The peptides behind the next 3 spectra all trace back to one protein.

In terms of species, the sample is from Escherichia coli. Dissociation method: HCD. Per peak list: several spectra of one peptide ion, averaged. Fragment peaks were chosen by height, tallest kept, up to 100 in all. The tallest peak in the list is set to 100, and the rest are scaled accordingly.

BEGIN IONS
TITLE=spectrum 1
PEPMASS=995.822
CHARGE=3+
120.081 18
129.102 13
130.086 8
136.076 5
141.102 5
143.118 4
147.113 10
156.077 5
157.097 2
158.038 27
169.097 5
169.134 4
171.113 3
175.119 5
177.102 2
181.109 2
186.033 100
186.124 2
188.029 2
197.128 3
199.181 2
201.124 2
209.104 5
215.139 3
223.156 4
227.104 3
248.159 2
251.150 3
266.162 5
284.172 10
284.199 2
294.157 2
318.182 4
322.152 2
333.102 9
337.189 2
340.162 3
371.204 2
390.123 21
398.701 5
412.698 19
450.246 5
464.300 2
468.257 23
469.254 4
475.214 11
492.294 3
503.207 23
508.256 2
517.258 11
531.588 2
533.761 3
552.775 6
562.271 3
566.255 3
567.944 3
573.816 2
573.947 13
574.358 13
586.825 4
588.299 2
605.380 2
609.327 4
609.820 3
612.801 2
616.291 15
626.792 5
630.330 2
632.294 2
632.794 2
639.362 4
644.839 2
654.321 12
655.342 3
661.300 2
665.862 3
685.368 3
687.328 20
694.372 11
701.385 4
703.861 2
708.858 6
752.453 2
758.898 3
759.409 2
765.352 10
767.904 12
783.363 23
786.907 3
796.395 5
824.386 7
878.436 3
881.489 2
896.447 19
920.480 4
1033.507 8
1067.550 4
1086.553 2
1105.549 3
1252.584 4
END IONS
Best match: LYDKSLERDNC(+57.02)GFGLIAHIEGEPSHK
Reliability: very strong, 99%
Other possibilities: nothing close
Interpreted peaks: y4 468.257 | y7 783.363 | y8 896.447 | immonium F 120.081 | y1-18 129.102 | y6 654.321 | y14^2+ 767.904 | y13^2+ 694.372 | y9^2+ 517.258 | y1 147.113 | y2 284.172 | y7-18 765.352 | y9 1033.507 | y1-17 130.086 | y10^2+ 552.775 | immonium Y 136.076 | y2-18 266.162 | y4-18 450.246 | internal FGL 318.182 | y4 isotope 469.254 | y14-18^2+ 758.898 | y13-18^2+ 685.368 | y12^2+ 665.862 | y8-18 878.436 | y14-18^2+ isotope 759.409 | internal PSH 322.152 | y3 371.204 | internal GLI 284.199 | y9-18^2+ 508.256 | y3-18^2+ 177.102

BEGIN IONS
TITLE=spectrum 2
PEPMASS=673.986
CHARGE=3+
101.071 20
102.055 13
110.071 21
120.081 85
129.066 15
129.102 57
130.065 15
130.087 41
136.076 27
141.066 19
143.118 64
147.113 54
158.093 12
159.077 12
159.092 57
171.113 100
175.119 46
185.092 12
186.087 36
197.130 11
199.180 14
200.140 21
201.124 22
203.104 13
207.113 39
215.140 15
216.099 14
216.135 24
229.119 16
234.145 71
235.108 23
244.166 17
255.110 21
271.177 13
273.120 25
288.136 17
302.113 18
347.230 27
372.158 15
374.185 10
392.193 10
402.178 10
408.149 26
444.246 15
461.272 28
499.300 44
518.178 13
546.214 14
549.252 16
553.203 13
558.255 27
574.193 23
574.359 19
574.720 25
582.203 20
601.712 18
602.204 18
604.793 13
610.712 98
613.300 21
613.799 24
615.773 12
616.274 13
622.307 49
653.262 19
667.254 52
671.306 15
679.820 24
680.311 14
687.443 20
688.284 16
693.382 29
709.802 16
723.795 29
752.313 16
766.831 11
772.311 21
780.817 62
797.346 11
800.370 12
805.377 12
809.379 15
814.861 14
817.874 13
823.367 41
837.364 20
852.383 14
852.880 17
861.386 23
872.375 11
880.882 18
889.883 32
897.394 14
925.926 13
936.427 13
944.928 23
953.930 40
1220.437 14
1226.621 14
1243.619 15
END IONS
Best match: IGGASFEDFQQDLLNLSK with a potassium ion in place of a proton (+37.956 Da); the site is not settled
Reliability: very strong, 99%
Other possibilities: nothing close
Interpreted peaks: b2 171.113 | immonium F 120.081 | y2 234.145 | a2 143.118 | y1-18 129.102 | y1 147.113 | y10^2+ 622.307 | y1-17 130.087 | y17^2+ 953.930 | internal GGA 186.087 | y4 461.272 | y3 347.230 | internal GGAS 273.120 | y2-18 216.135 | y10-17^2+ 613.799 | y11^2+ 679.820 | y17-18^2+ 944.928 | y14^2+ 861.386 | a3 200.140 | y10-18^2+ 613.300 | immonium Q 101.071 | y6 687.443 | y5 574.359 | y14-17^2+ 852.880 | y11-17^2+ 671.306 | y10 1243.619 | y4-17 444.246 | y11^2+ isotope 680.311 | internal GAS 216.099 | y14-18^2+ 852.383 | immonium E 102.055 | y13^2+ 817.874

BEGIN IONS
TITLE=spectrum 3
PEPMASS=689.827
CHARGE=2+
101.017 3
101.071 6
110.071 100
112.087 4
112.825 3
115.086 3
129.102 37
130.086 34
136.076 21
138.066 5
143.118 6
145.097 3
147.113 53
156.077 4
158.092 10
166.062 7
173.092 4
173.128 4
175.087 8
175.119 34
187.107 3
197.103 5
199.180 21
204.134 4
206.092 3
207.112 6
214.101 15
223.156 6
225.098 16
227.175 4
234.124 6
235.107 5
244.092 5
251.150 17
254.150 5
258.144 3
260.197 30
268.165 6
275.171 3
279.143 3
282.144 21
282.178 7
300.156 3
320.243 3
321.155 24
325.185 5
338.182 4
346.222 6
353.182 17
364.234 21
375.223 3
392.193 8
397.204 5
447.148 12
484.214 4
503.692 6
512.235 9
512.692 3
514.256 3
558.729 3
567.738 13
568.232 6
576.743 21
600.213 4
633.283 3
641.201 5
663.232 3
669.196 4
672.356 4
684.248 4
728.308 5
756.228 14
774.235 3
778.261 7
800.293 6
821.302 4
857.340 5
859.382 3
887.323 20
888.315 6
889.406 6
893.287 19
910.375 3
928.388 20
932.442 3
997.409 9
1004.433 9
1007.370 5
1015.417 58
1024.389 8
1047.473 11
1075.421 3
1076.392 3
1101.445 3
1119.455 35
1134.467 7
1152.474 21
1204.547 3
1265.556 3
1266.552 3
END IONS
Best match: ILHSAETDDDLK and a sodium ion in place of a proton (+21.982 Da), position not fixed by the fragments
Reliability: very strong, 99%
Other possibilities: nothing close
Interpreted peaks: immonium H 110.071 | y9 1015.417 | y1 147.113 | y1-18 129.102 | b10 1119.455 | y1-17 130.086 | y2 260.197 | a2 199.180 | y10 1152.474 | b3 364.234 | y10^2+ 576.743 | y8 928.388 | internal LH 251.150 | internal HS 225.098 | y10-18^2+ 567.738 | y9-18 997.409 | b9 1004.433 | y4 512.235 | y10-18 1134.467 | internal LH-28 223.156 | y10-17^2+ 568.232 | b3-18 346.222 | y6 728.308 | internal HS-28 197.103 | y7 857.340 | b2 227.175 | internal LHS 338.182 | y11 isotope 1266.552 | b10-18 1101.445 | y8-18 910.375 | y3 375.223 | y11 1265.556 | y11^2+ 633.283

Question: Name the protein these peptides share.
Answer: Glutamate synthase [NADPH] large chain (gltB, P09831).

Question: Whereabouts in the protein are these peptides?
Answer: LYDKSLERDNCGFGLIAHIEGEPSHK (2-27), ILHSAETDDDLK (406-417), IGGASFEDFQQDLLNLSK (752-769).

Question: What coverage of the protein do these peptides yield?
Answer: A total of 56 of 1486 residues (4%).